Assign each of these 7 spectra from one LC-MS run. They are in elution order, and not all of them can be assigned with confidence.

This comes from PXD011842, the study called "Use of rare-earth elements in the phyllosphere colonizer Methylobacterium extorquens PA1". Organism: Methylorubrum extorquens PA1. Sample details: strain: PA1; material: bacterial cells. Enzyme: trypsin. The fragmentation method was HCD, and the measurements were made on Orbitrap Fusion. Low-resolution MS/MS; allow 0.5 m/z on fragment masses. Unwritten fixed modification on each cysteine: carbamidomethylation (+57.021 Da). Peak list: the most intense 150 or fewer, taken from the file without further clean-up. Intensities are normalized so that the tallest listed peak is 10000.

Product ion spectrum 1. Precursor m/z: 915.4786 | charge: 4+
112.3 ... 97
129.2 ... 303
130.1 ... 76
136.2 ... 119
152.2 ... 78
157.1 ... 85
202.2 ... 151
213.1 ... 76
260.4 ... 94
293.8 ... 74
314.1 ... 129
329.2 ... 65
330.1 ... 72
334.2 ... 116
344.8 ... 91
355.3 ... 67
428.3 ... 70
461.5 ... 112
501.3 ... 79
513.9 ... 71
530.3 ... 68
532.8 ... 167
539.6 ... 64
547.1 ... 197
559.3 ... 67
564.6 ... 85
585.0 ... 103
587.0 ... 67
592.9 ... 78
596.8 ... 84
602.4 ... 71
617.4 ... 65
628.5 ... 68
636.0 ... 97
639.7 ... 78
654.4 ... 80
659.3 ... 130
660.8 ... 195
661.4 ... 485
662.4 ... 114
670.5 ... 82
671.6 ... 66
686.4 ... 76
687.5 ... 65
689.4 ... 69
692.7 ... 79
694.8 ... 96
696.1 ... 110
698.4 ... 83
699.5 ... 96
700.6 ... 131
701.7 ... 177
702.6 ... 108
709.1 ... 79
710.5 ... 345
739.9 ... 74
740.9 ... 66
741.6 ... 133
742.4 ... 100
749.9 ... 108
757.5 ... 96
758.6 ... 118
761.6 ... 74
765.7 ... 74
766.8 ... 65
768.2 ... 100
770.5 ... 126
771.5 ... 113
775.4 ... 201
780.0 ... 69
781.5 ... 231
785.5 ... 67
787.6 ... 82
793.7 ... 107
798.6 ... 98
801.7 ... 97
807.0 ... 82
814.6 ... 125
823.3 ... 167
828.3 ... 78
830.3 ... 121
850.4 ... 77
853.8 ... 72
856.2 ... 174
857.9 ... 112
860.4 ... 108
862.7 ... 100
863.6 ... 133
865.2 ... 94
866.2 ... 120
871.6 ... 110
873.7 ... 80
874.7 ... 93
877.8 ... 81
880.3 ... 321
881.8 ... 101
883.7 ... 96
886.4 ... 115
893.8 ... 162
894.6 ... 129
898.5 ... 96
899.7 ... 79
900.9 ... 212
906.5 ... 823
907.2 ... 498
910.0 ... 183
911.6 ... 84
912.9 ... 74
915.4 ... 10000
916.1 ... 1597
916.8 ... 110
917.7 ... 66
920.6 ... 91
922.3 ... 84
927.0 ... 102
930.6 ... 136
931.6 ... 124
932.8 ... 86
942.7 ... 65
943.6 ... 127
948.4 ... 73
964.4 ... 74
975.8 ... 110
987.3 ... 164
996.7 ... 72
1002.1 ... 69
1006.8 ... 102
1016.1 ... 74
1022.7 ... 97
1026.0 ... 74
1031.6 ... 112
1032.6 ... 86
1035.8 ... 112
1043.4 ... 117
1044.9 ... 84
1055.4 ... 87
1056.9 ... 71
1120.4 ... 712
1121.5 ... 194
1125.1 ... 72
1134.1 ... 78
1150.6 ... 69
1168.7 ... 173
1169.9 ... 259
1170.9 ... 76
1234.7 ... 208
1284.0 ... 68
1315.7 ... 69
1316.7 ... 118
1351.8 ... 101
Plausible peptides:
1. ARLETEAPSHVEVPTGSRIPVDYESGPEPVLAVR isolated at M+1	almost certain
Modifications: none | Elemental formula: C160H257N45O53 | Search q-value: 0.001 | Protein's organism: Methylorubrum extorquens | Residues whose order the peaks leave open: A1-E12, P14-I19, P20-D22, Y23-G26, P27-E28, P29-R34
Explained peaks: y21++ (1120.4), y8 (880.3), y22++ (1169.9), Y immonium (136.2), y12 (1316.7), y6 (654.4), b19++ (1016.1), y5-H2O (539.6)

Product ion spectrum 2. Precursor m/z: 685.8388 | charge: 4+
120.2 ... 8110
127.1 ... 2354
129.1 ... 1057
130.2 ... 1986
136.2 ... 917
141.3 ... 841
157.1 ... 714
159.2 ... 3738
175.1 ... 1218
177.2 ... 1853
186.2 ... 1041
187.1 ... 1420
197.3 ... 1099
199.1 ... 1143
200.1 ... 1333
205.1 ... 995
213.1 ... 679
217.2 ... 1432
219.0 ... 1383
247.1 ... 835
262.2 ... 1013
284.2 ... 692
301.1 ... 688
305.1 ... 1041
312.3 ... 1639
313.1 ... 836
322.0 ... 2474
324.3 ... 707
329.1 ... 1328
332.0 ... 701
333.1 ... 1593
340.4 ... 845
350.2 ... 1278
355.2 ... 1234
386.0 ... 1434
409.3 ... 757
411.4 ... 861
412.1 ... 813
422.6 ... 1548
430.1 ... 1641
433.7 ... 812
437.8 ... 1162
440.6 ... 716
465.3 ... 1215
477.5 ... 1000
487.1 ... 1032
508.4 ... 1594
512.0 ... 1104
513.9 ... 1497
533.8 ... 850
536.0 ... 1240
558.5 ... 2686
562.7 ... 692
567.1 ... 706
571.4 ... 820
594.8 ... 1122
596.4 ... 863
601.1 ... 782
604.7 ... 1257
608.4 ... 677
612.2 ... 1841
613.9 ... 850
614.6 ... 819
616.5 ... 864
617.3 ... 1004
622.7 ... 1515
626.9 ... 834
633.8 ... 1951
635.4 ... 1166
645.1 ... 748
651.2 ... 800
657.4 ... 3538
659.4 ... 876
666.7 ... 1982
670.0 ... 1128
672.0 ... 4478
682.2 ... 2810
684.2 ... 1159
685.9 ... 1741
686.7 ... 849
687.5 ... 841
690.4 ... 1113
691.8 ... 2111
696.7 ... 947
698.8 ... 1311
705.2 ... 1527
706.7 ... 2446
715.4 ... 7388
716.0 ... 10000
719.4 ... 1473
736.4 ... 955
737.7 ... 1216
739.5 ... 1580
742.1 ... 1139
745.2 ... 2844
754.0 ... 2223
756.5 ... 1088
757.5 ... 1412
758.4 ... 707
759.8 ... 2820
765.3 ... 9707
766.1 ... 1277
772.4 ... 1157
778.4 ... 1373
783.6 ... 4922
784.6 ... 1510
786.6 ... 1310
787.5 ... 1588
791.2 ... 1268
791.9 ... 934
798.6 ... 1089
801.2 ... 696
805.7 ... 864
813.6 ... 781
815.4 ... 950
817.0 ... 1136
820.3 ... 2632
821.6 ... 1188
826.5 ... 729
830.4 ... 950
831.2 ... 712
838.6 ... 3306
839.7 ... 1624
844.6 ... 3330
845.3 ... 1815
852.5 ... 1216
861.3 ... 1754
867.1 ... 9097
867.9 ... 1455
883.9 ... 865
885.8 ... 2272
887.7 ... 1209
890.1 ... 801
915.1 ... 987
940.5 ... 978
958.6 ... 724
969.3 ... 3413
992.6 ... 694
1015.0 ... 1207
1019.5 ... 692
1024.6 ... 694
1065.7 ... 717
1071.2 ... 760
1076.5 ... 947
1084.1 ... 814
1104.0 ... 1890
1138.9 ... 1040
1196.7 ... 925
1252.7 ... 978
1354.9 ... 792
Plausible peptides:
1. WYDPAK[+43.0058]GFGFVSVNDGGKDVFVHR	more likely than not
2. [+43.0058]-WYDPAKGFGFVSVNDGGKDVFVHR	less likely
Explained peaks for the leading candidate: y14++ (765.3), y16++ (867.1), F immonium (120.2), y13++ (715.4), y12++ (672.0), W immonium (159.2), y5 (657.4), y18++ (969.3), y15++ (838.6), y4 (558.5), b7 (861.3), y2 (312.3), b2 (350.2), y1 (175.1), y6 (772.4), y21++ (1138.9), y17++ or y8-NH3 (940.5), Y immonium (136.2), y3 (411.4), b9 (1065.7), b2-H2O (332.0)

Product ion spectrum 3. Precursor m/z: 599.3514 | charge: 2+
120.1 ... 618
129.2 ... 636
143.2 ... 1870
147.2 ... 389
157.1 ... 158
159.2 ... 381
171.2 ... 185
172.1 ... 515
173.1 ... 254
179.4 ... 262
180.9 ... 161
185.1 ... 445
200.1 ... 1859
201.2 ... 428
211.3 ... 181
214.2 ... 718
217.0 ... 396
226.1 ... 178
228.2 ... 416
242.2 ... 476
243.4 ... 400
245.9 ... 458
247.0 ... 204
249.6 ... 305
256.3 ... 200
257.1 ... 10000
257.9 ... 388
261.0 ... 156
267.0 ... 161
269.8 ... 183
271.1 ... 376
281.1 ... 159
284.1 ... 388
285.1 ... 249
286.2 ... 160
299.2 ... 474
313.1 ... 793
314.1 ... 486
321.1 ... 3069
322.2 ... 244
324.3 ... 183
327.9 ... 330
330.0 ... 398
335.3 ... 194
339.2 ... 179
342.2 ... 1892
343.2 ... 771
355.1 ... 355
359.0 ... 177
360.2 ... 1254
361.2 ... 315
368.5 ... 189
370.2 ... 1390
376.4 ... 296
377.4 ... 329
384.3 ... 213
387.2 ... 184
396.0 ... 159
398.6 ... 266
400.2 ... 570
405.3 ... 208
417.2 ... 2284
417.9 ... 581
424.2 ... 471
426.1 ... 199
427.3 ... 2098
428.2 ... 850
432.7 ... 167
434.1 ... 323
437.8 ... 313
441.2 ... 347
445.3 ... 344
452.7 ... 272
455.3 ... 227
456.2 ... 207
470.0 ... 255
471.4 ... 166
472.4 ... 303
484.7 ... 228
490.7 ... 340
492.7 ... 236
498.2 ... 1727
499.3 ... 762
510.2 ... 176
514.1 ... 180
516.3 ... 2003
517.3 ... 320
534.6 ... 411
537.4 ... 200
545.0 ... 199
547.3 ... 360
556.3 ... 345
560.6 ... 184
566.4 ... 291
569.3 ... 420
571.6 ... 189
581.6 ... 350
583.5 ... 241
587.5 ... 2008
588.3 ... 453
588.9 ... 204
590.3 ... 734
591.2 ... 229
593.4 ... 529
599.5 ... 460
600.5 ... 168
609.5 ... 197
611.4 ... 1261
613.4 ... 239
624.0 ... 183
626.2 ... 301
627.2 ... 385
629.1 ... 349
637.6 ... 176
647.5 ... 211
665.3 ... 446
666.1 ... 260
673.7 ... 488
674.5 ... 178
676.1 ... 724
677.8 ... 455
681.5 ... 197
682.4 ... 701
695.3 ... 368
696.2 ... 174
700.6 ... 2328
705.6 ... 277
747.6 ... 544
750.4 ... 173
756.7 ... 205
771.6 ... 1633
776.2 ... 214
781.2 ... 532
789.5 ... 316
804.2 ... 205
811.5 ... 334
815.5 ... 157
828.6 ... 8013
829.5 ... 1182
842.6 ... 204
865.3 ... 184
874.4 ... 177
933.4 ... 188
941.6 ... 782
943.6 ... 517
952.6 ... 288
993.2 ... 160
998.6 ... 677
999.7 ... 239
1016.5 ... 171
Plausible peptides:
1. [+43.0058]-GVGIGALAVGNVK	highly likely
Modifications: carbamylation on the N-terminus | Elemental formula: C52H92N16O16 | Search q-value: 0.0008 | Residues whose order the peaks leave open: G1-V2
Explained peaks: b3 (257.1), y9 (828.6), y7 (700.6), y4 (417.2), b5 (427.3), y6 (587.5), y5 (516.3), a4 or y3-H2O (342.2), b2 (200.1), b6 (498.2), y8 (771.6), b4 (370.2), b7 (611.4), y3 (360.2), y9 isotope (829.5), b5 isotope (428.2), y10 (941.6), y11 (998.6), b7-H2O (593.4), a2 (172.1), y1 (147.2), y5 isotope (517.3), y3 isotope (361.2), b11 (952.6), y11 isotope (999.7)

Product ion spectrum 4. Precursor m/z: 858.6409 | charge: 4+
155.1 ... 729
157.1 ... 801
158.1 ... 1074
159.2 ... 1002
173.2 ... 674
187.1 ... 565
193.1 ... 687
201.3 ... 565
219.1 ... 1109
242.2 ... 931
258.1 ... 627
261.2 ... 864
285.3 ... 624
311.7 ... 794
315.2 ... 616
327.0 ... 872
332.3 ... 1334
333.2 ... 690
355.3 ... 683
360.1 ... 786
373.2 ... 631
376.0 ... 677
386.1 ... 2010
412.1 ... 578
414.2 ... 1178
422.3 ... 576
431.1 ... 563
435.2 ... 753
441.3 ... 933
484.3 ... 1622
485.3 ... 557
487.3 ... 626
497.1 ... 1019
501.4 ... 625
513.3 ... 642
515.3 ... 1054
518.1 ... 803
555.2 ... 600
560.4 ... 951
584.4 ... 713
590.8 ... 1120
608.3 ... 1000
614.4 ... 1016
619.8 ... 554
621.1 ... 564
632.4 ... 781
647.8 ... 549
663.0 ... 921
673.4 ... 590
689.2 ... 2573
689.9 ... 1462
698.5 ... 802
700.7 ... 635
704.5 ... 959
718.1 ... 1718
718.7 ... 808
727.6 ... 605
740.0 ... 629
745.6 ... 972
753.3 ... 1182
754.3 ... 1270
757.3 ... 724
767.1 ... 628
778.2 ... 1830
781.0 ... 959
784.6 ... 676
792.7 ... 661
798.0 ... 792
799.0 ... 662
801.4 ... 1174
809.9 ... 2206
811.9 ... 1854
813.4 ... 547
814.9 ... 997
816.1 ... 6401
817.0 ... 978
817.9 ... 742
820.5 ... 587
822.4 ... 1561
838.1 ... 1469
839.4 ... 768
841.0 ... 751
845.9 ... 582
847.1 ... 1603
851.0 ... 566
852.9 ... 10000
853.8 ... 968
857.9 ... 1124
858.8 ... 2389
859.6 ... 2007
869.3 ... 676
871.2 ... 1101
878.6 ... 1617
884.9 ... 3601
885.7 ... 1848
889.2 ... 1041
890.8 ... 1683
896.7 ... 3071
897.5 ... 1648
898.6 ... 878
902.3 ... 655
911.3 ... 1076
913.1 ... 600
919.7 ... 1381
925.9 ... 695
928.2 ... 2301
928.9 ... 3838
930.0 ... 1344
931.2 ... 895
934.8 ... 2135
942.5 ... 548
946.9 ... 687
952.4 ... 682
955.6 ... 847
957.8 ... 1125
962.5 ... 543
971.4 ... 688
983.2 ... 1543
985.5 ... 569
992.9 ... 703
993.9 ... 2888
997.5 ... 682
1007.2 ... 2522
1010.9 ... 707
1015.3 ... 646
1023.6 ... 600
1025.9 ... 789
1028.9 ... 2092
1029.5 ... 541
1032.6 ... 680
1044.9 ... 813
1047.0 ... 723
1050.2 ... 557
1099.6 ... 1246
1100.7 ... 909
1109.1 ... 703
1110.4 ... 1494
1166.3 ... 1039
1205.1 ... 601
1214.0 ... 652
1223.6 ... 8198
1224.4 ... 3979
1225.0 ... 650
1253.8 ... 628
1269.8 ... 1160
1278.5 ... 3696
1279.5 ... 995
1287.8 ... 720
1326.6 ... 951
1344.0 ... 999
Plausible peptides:
1. VGAGEAFLLQGGDCAESFDEHSADN[+0.9840]IRDFFR	more likely than not
Explained peaks: y21++ (1223.6), y21+++ (816.1), y15++ (928.9), y22-H2O++ (1278.5), y23+++ or b18-H2O++ (896.7), y16++ (993.9), y17++ (1028.9), y19+++ (778.2), y11++ (689.9), b5 (414.2), y1-NH3 (158.1), y23++ (1344.0), b2 (157.1), b7 (632.4), y22++ (1287.8), y4 (584.4), y18++ (1109.1), b4 (285.3)

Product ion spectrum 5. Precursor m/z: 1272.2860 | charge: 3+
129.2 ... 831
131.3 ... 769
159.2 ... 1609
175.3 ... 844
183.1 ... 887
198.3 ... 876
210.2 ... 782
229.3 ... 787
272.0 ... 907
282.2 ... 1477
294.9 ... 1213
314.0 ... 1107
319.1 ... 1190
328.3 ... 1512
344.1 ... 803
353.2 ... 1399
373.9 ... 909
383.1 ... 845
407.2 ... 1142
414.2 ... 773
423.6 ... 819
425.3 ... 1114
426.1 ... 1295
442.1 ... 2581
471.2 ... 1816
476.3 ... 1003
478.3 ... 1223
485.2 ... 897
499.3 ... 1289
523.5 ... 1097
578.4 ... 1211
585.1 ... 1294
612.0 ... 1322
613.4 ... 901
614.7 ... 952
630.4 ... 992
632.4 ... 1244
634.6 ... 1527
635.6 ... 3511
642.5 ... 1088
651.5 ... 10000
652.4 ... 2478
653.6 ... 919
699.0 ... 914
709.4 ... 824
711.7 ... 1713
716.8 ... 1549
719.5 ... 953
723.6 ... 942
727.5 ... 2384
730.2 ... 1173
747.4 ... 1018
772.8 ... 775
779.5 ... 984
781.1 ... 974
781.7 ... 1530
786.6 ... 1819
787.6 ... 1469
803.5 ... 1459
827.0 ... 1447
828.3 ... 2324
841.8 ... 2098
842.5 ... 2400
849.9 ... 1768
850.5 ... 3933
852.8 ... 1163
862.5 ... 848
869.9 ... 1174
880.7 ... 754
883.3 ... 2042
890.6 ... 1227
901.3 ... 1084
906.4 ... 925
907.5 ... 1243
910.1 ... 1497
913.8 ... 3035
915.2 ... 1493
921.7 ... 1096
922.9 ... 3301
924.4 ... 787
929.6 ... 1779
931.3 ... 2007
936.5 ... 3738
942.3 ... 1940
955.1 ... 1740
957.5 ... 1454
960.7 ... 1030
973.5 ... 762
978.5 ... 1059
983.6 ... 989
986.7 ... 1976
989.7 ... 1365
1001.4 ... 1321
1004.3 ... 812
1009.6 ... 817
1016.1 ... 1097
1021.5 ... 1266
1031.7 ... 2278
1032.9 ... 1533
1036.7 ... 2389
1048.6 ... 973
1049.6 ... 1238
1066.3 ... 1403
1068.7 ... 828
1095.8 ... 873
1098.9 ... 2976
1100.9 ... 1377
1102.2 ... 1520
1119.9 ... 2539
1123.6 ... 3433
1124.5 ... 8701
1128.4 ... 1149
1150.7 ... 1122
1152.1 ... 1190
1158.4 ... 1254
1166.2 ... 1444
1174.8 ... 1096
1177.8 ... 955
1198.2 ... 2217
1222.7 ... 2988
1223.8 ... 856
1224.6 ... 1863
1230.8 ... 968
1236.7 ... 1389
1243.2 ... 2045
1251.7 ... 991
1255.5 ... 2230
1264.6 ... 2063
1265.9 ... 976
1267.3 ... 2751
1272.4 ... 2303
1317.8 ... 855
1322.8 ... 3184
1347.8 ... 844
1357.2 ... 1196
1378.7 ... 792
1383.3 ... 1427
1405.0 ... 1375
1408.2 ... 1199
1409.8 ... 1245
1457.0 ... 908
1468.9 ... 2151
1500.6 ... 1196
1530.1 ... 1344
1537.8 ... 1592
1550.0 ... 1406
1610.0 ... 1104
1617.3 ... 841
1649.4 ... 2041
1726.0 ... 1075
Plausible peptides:
1. SVSEGGPIASTNSDKDLAIQGNGFFVVSDAAGAPFMTR isolated at M+1	highly likely
Modifications: none | Elemental formula: C165H257N45O57S | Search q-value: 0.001 | Residues whose order the peaks leave open: S1-G6, P7-I8, A9-Q20, G21-F24, F25-V26, D29-A30, G32-A33, P34-T37
Explained peaks: y5 (651.5), y8 (850.5), y11 (1123.6), y18++ (922.9), y12 (1222.7), y5 isotope (652.4), y10 (1036.7), b8 (727.5), y14 (1468.9), y32++ (1649.4), b6-H2O (499.3), y7 (779.5), y12 isotope (1223.8), y1 (175.3)

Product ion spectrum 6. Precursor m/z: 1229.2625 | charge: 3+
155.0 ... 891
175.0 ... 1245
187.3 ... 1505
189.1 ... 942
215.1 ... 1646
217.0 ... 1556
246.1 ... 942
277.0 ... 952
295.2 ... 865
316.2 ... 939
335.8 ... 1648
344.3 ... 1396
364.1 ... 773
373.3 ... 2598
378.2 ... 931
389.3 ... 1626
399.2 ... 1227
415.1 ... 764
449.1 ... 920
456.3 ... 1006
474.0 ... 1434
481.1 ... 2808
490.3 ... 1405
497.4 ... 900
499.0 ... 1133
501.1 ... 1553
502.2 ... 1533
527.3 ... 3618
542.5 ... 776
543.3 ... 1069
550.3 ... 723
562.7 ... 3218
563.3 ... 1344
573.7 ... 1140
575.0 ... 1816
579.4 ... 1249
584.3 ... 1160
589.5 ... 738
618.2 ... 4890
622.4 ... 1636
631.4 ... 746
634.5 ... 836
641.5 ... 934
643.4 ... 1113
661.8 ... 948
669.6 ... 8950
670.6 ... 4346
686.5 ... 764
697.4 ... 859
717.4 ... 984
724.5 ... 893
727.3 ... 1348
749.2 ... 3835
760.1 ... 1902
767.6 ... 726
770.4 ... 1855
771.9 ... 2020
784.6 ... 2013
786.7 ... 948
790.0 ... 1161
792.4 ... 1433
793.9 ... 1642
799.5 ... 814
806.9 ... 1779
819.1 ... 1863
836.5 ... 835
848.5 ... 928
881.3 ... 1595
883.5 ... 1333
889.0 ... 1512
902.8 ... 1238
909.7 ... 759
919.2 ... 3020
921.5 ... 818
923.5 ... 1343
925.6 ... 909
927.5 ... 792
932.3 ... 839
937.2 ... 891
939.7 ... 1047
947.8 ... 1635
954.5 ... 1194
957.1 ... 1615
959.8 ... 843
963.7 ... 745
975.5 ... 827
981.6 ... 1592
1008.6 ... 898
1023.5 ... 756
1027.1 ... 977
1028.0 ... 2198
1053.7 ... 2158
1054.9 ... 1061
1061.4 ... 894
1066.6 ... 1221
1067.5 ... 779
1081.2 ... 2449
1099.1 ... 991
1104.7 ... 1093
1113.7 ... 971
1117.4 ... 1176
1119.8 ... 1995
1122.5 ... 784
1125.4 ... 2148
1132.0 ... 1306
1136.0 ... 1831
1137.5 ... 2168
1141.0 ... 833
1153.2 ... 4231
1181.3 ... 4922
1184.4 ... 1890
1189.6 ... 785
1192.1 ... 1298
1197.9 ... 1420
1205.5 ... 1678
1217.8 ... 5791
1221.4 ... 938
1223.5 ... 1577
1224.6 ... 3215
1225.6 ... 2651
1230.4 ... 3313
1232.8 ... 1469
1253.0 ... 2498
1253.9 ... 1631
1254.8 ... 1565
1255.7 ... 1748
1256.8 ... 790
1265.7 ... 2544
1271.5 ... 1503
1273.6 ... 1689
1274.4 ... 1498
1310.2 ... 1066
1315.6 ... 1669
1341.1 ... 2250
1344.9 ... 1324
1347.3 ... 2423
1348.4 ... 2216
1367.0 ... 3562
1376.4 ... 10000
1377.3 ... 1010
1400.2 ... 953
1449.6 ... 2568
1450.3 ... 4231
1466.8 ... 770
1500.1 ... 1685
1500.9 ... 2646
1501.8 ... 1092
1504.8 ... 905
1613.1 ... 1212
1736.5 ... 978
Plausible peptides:
1. ITDNGGETFGFNAQTEEYVDMIQ[+0.9840]AGIVDPAKVVR	about even
2. ITDN[+0.9840]GGETFGFNAQTEEYVDMIQAGIVDPAKVVR	less likely
3. ITDNGGETFGFN[+0.9840]AQTEEYVDMIQAGIVDPAKVVR	less likely
Explained peaks for the leading candidate: y25++ (1376.4), y6 (669.6), y21++ (1181.3), y6 isotope (670.6), y10++ (527.3), y13 (1367.0), y3 (373.3), y10 (1053.7), y7 (784.6), b8-H2O (770.4), prec-H2O+++ (1223.5), a2 or y3++ (187.3), y23++ (1274.4), y8 (883.5), y15 (1613.1), y10 isotope (1054.9), y32++ (1736.5), b10-NH3 (975.5), b11-NH3 (1122.5), y7-NH3 (767.6)

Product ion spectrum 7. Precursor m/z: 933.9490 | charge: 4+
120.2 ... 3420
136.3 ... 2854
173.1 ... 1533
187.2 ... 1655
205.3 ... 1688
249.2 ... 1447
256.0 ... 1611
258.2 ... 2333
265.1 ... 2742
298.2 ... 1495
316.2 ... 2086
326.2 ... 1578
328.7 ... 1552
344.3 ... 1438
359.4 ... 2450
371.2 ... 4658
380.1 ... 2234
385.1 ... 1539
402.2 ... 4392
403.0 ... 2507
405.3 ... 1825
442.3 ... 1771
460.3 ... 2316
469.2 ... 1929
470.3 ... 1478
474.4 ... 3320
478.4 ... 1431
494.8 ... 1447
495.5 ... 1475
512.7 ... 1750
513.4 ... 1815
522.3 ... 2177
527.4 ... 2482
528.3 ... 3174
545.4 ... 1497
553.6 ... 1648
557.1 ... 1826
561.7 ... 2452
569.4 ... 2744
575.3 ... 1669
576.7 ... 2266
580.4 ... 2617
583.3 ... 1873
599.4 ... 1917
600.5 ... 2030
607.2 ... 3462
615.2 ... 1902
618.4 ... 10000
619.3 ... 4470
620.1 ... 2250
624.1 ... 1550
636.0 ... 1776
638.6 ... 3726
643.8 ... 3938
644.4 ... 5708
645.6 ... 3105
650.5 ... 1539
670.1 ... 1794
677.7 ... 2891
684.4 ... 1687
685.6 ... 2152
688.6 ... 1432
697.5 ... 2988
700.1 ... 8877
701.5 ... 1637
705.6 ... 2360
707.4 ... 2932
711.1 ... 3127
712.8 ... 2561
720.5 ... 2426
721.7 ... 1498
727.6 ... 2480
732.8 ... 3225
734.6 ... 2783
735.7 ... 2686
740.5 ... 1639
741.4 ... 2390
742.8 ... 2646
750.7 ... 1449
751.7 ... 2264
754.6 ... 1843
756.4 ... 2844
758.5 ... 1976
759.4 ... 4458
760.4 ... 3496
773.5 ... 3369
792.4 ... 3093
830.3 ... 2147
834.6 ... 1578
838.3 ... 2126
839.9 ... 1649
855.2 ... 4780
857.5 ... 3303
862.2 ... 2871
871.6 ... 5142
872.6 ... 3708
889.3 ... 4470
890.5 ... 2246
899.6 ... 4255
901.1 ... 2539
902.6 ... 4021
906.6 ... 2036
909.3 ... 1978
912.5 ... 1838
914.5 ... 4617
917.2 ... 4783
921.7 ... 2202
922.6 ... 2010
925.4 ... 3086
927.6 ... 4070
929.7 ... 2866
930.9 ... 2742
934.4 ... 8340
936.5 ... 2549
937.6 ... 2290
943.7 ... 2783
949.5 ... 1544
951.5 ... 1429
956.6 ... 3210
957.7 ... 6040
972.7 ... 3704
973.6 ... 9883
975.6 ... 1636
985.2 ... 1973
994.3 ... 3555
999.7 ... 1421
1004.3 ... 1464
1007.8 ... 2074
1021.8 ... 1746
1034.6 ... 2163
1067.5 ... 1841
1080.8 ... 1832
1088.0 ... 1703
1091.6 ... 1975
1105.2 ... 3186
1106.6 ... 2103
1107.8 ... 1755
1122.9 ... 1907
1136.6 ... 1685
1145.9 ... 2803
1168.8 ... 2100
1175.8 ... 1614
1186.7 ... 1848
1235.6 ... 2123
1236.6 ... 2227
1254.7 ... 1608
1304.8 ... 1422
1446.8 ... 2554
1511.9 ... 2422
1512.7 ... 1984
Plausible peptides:
1. LGEADEIAHAVEYLASDEAGFVNGSTLTIN[+0.9840]GGQHFV	more likely than not
2. LGEADEIAHAVEYLASDEAGFVN[+0.9840]GSTLTINGGQHFV	less likely
Explained peaks for the leading candidate: b12++ (618.4), y9 (973.6), b13++ (700.1), b18++ (957.7), y6 (644.4), b4 (371.2), y7 (759.4), y3 (402.2), F immonium (120.2), y6 isotope (645.6), prec-H2O++++ (929.7), Y immonium (136.3), b14++ (756.4), y5-H2O (569.4), y2 (265.1), b9 (936.5), b14 (1511.9), y7-H2O (741.4), b12 (1235.6), b11 (1106.6), b14 isotope (1512.7), b6 (615.2), b11 isotope (1107.8), b20++ (1021.8)